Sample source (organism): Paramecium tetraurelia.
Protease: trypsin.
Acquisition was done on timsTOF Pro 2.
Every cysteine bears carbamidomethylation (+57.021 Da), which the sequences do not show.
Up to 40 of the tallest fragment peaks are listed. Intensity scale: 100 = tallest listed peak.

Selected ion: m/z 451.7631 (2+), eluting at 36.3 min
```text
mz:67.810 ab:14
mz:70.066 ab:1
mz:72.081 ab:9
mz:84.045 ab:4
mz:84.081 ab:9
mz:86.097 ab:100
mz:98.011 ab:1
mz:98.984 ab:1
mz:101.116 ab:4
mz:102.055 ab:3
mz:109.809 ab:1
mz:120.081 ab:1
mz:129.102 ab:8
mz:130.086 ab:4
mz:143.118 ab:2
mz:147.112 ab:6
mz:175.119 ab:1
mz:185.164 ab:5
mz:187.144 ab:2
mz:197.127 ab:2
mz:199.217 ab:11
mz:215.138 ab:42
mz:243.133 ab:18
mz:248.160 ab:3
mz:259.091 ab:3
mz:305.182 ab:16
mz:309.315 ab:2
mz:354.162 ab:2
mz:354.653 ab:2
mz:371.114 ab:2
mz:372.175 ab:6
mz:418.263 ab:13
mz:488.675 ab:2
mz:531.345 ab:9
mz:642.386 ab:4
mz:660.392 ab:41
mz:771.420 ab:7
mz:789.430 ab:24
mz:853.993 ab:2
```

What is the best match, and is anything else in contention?
1. LEELLGTK (confidence 99%)

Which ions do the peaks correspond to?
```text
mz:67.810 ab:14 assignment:?
mz:70.066 ab:1 assignment:?
mz:72.081 ab:9 assignment:?
mz:84.045 ab:4 assignment:imm E-H2O
mz:84.081 ab:9 assignment:imm K-NH3
mz:86.097 ab:100 assignment:imm L/I
mz:98.011 ab:1 assignment:?
mz:98.984 ab:1 assignment:?
mz:101.116 ab:4 assignment:?
mz:102.055 ab:3 assignment:imm E
mz:109.809 ab:1 assignment:?
mz:120.081 ab:1 assignment:?
mz:129.102 ab:8 assignment:y1-H2O
mz:130.086 ab:4 assignment:y1-NH3
mz:143.118 ab:2 assignment:?
mz:147.112 ab:6 assignment:y1
mz:175.119 ab:1 assignment:?
mz:185.164 ab:5 assignment:?
mz:187.144 ab:2 assignment:?
mz:197.127 ab:2 assignment:?
mz:199.217 ab:11 assignment:?
mz:215.138 ab:42 assignment:a2
mz:243.133 ab:18 assignment:b2
mz:248.160 ab:3 assignment:y2
mz:259.091 ab:3 assignment:internal-EE
mz:305.182 ab:16 assignment:y3
mz:309.315 ab:2 assignment:?
mz:354.162 ab:2 assignment:b3-H2O
mz:354.653 ab:2 assignment:?
mz:371.114 ab:2 assignment:?
mz:372.175 ab:6 assignment:b3
mz:418.263 ab:13 assignment:y4
mz:488.675 ab:2 assignment:?
mz:531.345 ab:9 assignment:y5
mz:642.386 ab:4 assignment:y6-H2O
mz:660.392 ab:41 assignment:y6
mz:771.420 ab:7 assignment:y7-H2O
mz:789.430 ab:24 assignment:y7
mz:853.993 ab:2 assignment:?
```

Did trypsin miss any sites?
No, none.

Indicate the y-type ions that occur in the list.
y1, y2, y3, y4, y5, y6 and y7.

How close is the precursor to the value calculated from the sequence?
Calc. m/z 451.7633, error -0.4 ppm.

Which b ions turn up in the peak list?
b2 and b3.